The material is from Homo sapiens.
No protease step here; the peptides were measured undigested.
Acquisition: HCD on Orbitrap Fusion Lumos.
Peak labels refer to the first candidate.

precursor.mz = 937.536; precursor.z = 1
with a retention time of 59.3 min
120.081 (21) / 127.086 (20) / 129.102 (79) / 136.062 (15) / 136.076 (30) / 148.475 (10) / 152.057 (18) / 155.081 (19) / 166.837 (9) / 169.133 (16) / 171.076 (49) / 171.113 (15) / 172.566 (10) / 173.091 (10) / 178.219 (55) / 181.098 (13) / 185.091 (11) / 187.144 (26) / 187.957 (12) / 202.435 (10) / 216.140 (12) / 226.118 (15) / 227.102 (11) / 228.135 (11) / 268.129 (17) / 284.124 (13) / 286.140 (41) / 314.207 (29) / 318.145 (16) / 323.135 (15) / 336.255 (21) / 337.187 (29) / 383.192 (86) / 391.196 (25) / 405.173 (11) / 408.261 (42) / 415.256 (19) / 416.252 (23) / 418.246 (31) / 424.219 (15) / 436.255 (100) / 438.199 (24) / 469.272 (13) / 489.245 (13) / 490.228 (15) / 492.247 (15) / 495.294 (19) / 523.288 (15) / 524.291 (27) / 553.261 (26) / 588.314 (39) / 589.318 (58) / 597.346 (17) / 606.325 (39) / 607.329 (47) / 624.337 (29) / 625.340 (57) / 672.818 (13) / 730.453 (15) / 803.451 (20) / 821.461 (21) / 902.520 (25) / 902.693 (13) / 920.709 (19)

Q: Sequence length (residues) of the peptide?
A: 9 residues in total.

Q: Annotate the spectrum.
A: 181.098: a2; 314.207: y3; 337.187: b3; 408.261: a4; 415.256: y4; 418.246: b4-H2O; 436.255: b4; 495.294: a5; 523.288: b5; 606.325: b6-H2O; 624.337: b6

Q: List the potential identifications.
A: {"(pyro)-QPKVSTPVV": "confident"}

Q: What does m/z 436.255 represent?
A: m/z 436.255 is b4: the first 4 residues (QPKV), charge 1+.

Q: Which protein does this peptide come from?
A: WW domain-containing adapter protein with coiled-coil (WAC, Q9BTA9), residues 477 to 485.